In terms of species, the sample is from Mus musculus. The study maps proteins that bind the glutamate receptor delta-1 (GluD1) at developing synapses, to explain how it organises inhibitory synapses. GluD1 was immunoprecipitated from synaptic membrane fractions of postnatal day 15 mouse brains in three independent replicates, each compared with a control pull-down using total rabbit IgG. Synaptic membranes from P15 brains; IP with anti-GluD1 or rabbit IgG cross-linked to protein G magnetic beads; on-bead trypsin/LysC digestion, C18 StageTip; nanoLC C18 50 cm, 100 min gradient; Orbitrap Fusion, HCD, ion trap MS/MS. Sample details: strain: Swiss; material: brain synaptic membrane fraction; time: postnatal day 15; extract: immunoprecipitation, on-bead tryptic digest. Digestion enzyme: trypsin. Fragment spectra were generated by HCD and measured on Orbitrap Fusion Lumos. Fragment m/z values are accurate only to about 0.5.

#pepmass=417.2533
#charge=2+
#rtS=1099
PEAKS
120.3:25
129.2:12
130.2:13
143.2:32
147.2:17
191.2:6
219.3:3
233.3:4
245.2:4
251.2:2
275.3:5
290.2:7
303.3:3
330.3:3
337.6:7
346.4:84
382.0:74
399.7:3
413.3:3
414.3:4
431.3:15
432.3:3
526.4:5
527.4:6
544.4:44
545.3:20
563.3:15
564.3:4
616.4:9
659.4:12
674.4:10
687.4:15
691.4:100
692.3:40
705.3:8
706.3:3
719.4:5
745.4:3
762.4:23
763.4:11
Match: AAFIRGAK (prob. 99%)
Formula: C38H64N12O9
Precursor error: +0.2 ppm
Bond coverage: 7 of 7
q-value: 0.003
From protein: Synaptic vesicle glycoprotein 2A (Sv2a, Q9JIS5)
Residues whose order the peaks leave open: none
Ions assigned:
| m/z | ion |
|---|---|
| 120.3 | immonium F |
| 143.2 | b2+ |
| 147.2 | y1+ |
| 275.3 | y3+ |
| 290.2 | b3+ |
| 346.4 | y6++ |
| 382.0 | y7++ |
| 413.3 | y4-H2O+ |
| 414.3 | y4-NH3+ |
| 431.3 | y4+ |
| 432.3 | y4+ iso1 |
| 526.4 | y5-H2O+ |
| 527.4 | y5-NH3+ |
| 544.4 | y5+ |
| 545.3 | y5+ iso1 |
| 616.4 | b6+ |
| 659.4 | a7+ |
| 674.4 | y6-NH3+ |
| 687.4 | b7+ |
| 691.4 | y6+ |
| 692.3 | y6+ iso1 |
| 745.4 | y7-NH3+ |
| 762.4 | y7+ |
| 763.4 | y7+ iso1 |